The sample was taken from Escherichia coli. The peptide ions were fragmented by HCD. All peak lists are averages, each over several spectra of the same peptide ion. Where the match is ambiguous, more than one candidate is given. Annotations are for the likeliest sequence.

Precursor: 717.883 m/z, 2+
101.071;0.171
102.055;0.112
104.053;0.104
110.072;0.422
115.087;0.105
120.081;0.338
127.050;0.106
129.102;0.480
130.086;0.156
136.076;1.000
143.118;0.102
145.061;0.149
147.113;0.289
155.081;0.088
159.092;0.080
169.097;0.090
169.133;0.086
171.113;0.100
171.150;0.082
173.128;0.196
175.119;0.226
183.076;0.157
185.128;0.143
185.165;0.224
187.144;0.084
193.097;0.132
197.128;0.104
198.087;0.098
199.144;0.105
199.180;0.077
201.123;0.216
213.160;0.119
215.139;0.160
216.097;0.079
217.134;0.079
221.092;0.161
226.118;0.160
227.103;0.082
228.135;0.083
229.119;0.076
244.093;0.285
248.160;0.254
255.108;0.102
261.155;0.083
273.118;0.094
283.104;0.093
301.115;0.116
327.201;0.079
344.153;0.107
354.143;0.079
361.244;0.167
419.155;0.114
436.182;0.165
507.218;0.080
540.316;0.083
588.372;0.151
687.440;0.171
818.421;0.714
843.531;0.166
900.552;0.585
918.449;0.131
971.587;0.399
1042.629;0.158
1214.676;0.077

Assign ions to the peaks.
y1 (147.113), y2 (248.160), y3 (361.244), y5 (588.372), y6 (687.440), y8 (843.531), y9 (900.552), y10 (971.587), y11 (1042.629), y13 (1214.676), b2 (221.092), y1-H2O (129.102), y1-NH3 (130.086), a2 (193.097), internal S[Formyl]GA (244.093), internal GS[Formyl]GA (301.115), internal VNI (327.201), imm Y (136.076)

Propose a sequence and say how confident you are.
1. YGS[Formyl]GAAGGVVNIITK 98%

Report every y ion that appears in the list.
y1, y2, y3, y5, y6, y8, y9, y10, y11 and y13.

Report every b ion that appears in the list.
b2.